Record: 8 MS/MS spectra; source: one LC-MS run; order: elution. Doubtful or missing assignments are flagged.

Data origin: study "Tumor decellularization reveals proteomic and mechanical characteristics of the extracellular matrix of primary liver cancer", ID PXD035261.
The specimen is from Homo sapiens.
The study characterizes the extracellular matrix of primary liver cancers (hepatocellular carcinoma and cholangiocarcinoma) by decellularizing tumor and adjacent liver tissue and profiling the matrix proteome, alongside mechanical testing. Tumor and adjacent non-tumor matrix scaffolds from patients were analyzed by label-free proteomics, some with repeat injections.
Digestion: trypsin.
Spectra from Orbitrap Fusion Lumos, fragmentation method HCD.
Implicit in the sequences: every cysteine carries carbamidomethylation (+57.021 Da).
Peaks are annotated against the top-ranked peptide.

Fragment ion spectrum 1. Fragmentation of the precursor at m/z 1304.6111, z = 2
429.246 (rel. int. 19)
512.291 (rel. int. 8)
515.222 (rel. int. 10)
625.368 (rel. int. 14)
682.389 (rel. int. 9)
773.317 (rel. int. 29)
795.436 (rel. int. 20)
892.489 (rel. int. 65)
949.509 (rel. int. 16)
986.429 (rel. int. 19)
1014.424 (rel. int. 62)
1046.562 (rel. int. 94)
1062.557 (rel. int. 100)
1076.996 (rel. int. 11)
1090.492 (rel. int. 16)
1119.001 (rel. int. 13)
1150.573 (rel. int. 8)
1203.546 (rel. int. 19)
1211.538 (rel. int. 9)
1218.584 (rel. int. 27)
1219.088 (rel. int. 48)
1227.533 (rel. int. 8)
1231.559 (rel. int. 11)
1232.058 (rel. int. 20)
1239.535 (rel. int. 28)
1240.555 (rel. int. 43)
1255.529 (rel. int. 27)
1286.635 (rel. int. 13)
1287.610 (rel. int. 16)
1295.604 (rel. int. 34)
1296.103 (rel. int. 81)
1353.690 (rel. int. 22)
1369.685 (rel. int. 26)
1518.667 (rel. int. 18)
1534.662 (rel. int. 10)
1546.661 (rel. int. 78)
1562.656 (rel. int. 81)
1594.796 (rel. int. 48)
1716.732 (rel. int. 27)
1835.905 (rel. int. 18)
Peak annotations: y5 (429.246) | b5 (515.222) | y7 (625.368) | y8 (682.389) | b8 (773.317) | y9 (795.436) | y10 (892.489) | y11 (949.509) | a11 (986.429) | b11 (1014.424) | y12 (1062.557) | b24^2 (1090.492) | b25^2 (1119.001) | a14 (1211.538) | y27^2 (1218.584) | y27^2 isotope (1219.088) | b28^2 (1231.559) | b28^2 isotope (1232.058) | b14 (1239.535) | precursor-H2O^2 (1295.604) | precursor-NH3^2 (1296.103) | y15 (1369.685) | a17 (1518.667) | b17 (1546.661) | y18 (1594.796) | b19 (1716.732) | y21 (1835.905)
Candidates:
* GDRGENGSP(ox)GAPGAP(ox)GHP(ox)GPP(ox)GPVGPAGK (outside chance)
* GDRGENGSP(ox)GAP(ox)GAP(ox)GHPGPP(ox)GPVGPAGK (outside chance)
* GDRGENGSP(ox)GAP(ox)GAPGHP(ox)GPP(ox)GPVGPAGK (outside chance)
Localization is not certain.

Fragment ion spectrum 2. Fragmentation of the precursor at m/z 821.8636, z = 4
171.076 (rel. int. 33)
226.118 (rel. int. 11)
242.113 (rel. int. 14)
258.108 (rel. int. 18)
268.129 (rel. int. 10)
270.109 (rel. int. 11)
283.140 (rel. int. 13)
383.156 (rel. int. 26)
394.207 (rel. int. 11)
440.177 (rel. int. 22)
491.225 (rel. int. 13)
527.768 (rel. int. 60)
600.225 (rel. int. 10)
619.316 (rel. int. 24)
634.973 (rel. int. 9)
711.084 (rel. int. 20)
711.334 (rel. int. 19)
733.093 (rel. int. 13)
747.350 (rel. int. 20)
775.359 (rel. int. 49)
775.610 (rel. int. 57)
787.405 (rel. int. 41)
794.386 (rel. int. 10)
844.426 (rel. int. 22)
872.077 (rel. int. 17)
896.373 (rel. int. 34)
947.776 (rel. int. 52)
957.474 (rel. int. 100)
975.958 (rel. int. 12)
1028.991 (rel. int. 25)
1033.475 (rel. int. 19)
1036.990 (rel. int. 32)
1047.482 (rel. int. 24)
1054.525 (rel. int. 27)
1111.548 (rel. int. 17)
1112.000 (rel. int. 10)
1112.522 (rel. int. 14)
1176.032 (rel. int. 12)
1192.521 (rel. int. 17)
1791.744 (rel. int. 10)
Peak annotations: internal-P(ox)G (171.076) | b3 (226.118) | internal-QP(ox) (242.113) | internal-GPP(ox) (268.129) | internal-GPD (270.109) | b4 (283.140) | internal-P(ox)GPD (383.156) | y8^2 (394.207) | internal-P(ox)GPDG (440.177) | y11^2 (527.768) | internal-P(ox)GEDGQ (600.225) | y6 (619.316) | y16^2 (747.350) | y8 (787.405) | y9 (844.426) | b20^2 (896.373) | y10 (957.474) | y11 (1054.525) | y12 (1111.548) | b14 (1192.521) | b20 (1791.744)
Candidates:
* GPAGPP(ox)GGP(ox)GDKGDP(ox)GEDGQP(ox)GPDGPP(ox)GPAGTTGQR (outside chance)

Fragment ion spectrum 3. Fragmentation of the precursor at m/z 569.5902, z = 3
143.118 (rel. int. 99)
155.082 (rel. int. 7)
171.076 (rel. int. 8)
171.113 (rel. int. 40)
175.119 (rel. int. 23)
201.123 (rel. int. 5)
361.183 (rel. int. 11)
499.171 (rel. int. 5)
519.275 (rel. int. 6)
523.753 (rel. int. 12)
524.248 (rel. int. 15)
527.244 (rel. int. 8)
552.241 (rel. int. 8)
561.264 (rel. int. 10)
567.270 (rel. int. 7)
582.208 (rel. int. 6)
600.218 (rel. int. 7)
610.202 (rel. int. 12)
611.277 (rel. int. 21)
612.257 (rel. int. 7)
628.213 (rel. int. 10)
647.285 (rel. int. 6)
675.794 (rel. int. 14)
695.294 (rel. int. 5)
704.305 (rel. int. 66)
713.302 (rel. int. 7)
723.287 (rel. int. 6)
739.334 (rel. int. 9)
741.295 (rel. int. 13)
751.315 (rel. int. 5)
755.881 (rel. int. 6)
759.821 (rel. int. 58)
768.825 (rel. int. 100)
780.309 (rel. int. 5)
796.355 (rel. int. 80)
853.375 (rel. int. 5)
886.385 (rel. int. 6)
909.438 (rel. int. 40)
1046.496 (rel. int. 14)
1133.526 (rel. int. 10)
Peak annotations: a2 (143.118) | b2 (171.113) | y1 (175.119) | y3 (361.183) | y9^2 (523.753) | y4 (524.248) | y10^2 (567.270) | y5 (611.277) | y11^2 (647.285) | y12^2 (675.794) | y13-H2O^2 (695.294) | y13^2 (704.305) | y6 (739.334) | y14-H2O^2 (759.821) | y14^2 (768.825) | b8-H2O (780.309) | y7 (796.355) | y8 (909.438) | y9 (1046.496) | y10 (1133.526)
Candidates:
* AVEGGCSHLGQSYADR (secure)

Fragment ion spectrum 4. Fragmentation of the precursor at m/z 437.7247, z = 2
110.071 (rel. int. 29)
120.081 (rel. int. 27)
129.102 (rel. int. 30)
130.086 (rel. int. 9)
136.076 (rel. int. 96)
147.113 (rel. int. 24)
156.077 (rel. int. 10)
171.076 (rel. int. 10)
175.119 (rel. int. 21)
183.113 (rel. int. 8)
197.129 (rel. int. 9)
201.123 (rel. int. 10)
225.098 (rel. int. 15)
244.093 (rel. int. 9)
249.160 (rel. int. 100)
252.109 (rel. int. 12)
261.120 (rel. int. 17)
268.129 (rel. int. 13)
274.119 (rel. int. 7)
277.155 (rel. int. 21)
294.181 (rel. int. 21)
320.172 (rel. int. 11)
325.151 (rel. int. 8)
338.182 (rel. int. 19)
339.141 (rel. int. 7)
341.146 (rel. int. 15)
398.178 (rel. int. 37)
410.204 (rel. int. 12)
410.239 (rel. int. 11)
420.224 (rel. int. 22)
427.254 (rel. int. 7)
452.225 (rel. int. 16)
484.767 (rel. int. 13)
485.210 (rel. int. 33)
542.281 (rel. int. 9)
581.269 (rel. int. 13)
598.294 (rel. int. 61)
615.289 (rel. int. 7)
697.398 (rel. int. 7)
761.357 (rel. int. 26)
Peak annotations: Imm-H (110.071) | Imm-Y (136.076) | internal-LS-H2O (183.113) | internal-LS (201.123) | internal-SH (225.098) | y2-NH3 (244.093) | a2 (249.160) | internal-HN (252.109) | y2 (261.120) | b2 (277.155) | internal-LSH-H2O (320.172) | internal-LSH (338.182) | internal-SHN (339.141) | y3 (398.178) | internal-LSHN (452.225) | y4 (485.210) | y5-NH3 (581.269) | y5 (598.294) | y6 (761.357)
Candidates:
* LYLSHNQ (secure)

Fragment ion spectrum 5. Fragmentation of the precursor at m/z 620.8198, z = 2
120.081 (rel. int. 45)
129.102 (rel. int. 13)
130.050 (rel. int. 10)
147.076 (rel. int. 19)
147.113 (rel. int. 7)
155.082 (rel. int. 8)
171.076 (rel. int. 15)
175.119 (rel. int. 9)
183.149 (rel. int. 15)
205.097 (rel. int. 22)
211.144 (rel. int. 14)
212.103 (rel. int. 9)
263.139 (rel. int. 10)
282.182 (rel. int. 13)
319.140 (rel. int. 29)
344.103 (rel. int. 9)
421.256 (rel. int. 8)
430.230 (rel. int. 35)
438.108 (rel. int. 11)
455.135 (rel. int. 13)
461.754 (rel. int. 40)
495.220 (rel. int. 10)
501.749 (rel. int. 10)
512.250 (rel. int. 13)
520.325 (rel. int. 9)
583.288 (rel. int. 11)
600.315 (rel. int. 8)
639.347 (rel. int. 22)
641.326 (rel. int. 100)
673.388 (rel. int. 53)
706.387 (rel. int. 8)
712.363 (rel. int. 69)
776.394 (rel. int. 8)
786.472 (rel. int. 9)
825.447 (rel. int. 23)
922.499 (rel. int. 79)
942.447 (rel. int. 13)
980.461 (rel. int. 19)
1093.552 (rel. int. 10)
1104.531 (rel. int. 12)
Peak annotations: Imm-F (120.081) | y1-H2O (129.102) | y1 (147.113) | internal-PL-CO (183.149) | b2 (205.097) | internal-PL (211.144) | internal-NP (212.103) | internal-PLA (282.182) | b3 (319.140) | y4 (430.230) | y9^2 (461.754) | internal-PNPAD (495.220) | b5-NH3 (512.250) | b6-NH3 (583.288) | b6 (600.315) | y6 (641.326) | y7 (712.363) | y8 (825.447) | y9 (922.499)
Candidates:
* FGNPLAPNPADK (secure)

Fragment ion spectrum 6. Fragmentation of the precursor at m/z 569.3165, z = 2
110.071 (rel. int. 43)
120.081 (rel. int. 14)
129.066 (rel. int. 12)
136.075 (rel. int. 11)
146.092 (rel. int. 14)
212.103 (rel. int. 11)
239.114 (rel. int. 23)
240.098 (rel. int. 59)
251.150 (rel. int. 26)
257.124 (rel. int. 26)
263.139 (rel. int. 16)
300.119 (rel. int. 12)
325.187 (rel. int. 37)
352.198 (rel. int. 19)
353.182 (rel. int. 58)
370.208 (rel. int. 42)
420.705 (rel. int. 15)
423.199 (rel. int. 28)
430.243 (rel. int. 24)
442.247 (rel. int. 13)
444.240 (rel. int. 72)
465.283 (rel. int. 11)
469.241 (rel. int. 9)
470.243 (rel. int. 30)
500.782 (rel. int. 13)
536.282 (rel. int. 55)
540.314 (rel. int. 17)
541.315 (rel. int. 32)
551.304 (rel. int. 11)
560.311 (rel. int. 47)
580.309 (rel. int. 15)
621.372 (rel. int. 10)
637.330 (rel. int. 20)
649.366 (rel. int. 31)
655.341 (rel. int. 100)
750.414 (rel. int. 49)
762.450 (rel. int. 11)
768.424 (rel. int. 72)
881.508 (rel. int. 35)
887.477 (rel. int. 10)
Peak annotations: Imm-H (110.071) | b2-H2O (239.114) | b2-NH3 (240.098) | internal-LH (251.150) | b2 (257.124) | b3-H2O (352.198) | b3-NH3 (353.182) | b3 (370.208) | internal-DGLH (423.199) | b8-H2O^2 (444.240) | b4-H2O (465.283) | b9-H2O^2 (500.782) | y5 (540.314) | precursor-H2O^2 (560.311) | b5-H2O (580.309) | b6-H2O (637.330) | b6 (655.341) | b7-H2O (750.414) | b7 (768.424) | y8 (881.508) | b8-H2O (887.477)
Candidates:
* QQILDGLHLT (secure)

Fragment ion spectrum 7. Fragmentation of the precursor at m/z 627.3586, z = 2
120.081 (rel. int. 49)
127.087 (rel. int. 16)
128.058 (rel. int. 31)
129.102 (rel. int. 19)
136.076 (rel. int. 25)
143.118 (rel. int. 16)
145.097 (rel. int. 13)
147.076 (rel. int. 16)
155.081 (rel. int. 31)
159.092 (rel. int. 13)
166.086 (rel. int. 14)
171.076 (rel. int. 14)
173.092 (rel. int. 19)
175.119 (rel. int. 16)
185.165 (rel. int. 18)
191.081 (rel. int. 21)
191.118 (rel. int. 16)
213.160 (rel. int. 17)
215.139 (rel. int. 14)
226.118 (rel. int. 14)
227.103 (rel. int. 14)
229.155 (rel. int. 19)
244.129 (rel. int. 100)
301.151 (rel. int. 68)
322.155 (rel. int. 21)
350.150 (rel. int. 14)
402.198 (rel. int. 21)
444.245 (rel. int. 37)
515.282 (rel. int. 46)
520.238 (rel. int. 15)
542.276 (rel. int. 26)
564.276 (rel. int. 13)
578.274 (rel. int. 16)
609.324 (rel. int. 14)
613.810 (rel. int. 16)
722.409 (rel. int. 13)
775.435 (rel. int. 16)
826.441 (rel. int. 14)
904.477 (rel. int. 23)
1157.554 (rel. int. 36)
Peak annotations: y1 (147.076) | a2 (185.165) | b2 (213.160) | y2-H2O (226.118) | y2-NH3 (227.103) | y2 (244.129) | y3 (301.151) | y4 (402.198) | y5 (515.282) | b6-NH3 (609.324) | b7-NH3 (722.409)
Candidates:
* IVENLGILTGPQ (secure)

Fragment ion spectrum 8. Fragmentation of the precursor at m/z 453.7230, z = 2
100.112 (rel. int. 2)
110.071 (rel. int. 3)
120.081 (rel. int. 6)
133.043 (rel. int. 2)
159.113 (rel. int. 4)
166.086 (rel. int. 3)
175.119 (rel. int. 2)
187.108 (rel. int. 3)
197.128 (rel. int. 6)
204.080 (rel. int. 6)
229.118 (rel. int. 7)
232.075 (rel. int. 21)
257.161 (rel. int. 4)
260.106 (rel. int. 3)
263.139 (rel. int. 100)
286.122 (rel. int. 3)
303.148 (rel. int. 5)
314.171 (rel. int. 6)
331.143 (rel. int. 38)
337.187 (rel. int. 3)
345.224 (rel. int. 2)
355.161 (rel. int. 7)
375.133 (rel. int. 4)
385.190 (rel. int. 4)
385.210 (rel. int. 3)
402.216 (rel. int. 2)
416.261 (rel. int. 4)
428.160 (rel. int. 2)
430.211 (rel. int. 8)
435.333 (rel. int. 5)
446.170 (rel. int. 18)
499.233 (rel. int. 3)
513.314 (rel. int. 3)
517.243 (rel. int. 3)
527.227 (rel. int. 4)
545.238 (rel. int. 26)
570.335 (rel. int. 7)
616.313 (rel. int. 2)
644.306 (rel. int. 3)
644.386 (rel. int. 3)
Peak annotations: Imm-F (120.081) | a1 (133.043) | y1 (166.086) | internal-VP (197.128) | a2 (204.080) | b2 (232.075) | y2 (263.139) | a3 (303.148) | internal-VVD (314.171) | b3 (331.143) | internal-AVVD (385.210) | a4 (402.216) | b4 (430.211) | a5 (517.243) | b5-H2O (527.227) | b5 (545.238) | a6 (616.313) | b6 (644.306)
Candidates:
* CAVVDVPF (secure)